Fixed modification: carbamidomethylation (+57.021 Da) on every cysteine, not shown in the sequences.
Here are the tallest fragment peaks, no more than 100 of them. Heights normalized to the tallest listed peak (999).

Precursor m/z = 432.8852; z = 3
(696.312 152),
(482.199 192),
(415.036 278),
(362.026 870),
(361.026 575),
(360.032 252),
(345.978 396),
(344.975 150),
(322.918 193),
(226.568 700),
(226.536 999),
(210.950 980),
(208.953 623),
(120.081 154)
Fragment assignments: b5 (696.312), Imm-F (120.081)
Rank 1: [Acetyl]-M[Oxidation]VFPYQNLAR
Probability: 0.60
Next best: -
Observed mass: 1295.634 Da

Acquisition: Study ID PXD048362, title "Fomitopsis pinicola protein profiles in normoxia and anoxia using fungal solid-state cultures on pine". Biological source: Fomitopsis pinicola. Protease used: trypsin. MS/MS acquired on Orbitrap Exploris 480.